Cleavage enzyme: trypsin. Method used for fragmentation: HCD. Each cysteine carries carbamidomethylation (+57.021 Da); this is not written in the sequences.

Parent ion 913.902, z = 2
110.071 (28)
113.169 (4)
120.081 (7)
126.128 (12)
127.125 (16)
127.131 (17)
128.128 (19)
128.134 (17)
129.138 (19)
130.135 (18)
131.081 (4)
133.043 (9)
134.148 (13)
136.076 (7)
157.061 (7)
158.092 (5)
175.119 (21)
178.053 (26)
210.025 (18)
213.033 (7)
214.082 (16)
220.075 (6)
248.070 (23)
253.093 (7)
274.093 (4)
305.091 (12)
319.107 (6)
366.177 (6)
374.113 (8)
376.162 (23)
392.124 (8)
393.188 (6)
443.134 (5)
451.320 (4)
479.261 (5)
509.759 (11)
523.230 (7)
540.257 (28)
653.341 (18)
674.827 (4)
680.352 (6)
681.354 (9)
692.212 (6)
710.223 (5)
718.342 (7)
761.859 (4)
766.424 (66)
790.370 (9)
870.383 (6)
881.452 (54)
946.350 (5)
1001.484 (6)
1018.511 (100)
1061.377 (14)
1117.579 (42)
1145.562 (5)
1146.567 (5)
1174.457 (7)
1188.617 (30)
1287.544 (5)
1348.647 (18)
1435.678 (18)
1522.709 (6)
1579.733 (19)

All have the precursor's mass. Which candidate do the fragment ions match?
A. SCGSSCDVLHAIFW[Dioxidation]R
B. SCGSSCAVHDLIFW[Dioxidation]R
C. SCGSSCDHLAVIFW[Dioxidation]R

The answer is B.

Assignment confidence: probable, 90%
Assignments: 110.071 is imm. H, 120.081 is imm. F, 133.043 is imm. C(cam), 158.092 is y1-NH3, 175.119 is y1, 220.075 is a2, 248.070 is b2, 253.093 is int HD, 305.091 is b3, 319.107 is int SCA, 366.177 is int HDL, 374.113 is b4-H2O, 376.162 is y2-NH3, 392.124 is b4, 393.188 is y2, 479.261 is int HDLI, 509.759 is y7(2+), 523.230 is y3-NH3, 540.257 is y3, 653.341 is y4, 674.827 is y10(2+), 692.212 is b7-H2O, 710.223 is b7, 718.342 is y11(2+), 761.859 is y12(2+), 766.424 is y5, 790.370 is y13(2+), 870.383 is y14(2+), 881.452 is y6, 946.350 is b9, 1001.484 is y7-NH3, 1018.511 is y7, 1061.377 is b10, 1117.579 is y8, 1174.457 is b11, 1188.617 is y9, 1287.544 is b12, 1348.647 is y10, 1435.678 is y11, 1522.709 is y12, 1579.733 is y13